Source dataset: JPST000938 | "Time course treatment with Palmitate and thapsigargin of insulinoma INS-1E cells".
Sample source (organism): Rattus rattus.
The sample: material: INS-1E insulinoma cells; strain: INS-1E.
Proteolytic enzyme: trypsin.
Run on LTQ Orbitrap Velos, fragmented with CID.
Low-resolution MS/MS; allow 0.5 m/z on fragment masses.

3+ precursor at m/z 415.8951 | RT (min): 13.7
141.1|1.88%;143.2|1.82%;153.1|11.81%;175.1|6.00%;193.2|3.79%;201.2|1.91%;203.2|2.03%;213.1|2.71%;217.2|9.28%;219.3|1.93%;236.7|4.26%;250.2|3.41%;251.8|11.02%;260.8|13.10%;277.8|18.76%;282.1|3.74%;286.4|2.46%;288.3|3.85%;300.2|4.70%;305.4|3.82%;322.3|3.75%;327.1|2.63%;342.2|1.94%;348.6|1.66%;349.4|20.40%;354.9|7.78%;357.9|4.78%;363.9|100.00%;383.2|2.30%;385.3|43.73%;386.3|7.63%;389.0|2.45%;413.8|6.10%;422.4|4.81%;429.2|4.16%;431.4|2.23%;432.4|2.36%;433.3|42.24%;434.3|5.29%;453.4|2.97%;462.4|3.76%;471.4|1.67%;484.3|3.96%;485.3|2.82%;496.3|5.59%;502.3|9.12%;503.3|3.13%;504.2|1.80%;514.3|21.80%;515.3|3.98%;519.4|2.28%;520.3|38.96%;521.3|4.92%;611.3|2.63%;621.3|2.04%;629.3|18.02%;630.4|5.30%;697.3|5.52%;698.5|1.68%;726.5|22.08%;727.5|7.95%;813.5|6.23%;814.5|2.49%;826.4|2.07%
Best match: [iTRAQ8plex]-QSPDEPLR, probability 99%
Monoisotopic mass: 1244.6668 Da; Precursor error: -2.6 ppm; Intensity explained: 67%; Bonds covered: 7 of 7; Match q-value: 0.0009; Source protein: TAR DNA-binding protein 43 (Tardbp, A0A8I6GLU8); Residues: 182-189; Neutral mass: 1244.663 Da; Order taken from the database: none
Peak labels:
141.1|1.88% "n/a";143.2|1.82% "n/a";153.1|11.81% "n/a";175.1|6.00% "y1";193.2|3.79% "n/a";201.2|1.91% "n/a";203.2|2.03% "n/a";213.1|2.71% "n/a";217.2|9.28% "b1 2+";219.3|1.93% "n/a";236.7|4.26% "n/a";250.2|3.41% "n/a";251.8|11.02% "n/a";260.8|13.10% "b2 2+";277.8|18.76% "n/a";282.1|3.74% "n/a";286.4|2.46% "n/a";288.3|3.85% "y2";300.2|4.70% "n/a";305.4|3.82% "n/a";322.3|3.75% "n/a";327.1|2.63% "n/a";342.2|1.94% "n/a";348.6|1.66% "n/a";349.4|20.40% "n/a";354.9|7.78% "n/a";357.9|4.78% "n/a";363.9|100.00% "y6 2+";383.2|2.30% "n/a";385.3|43.73% "y3";386.3|7.63% "y3 13C";389.0|2.45% "n/a";413.8|6.10% "n/a";422.4|4.81% "n/a";429.2|4.16% "n/a";431.4|2.23% "n/a";432.4|2.36% "n/a";433.3|42.24% "b1";434.3|5.29% "b1 13C";453.4|2.97% "n/a";462.4|3.76% "n/a";471.4|1.67% "n/a";484.3|3.96% "n/a";485.3|2.82% "n/a";496.3|5.59% "n/a";502.3|9.12% "b2-H2O";503.3|3.13% "n/a";504.2|1.80% "n/a";514.3|21.80% "y4";515.3|3.98% "y4 13C";519.4|2.28% "n/a";520.3|38.96% "b2";521.3|4.92% "b2 13C";611.3|2.63% "y5-H2O";621.3|2.04% "n/a";629.3|18.02% "y5";630.4|5.30% "y5 13C";697.3|5.52% "n/a";698.5|1.68% "n/a";726.5|22.08% "y6";727.5|7.95% "y6 13C";813.5|6.23% "y7";814.5|2.49% "y7 13C";826.4|2.07% "n/a"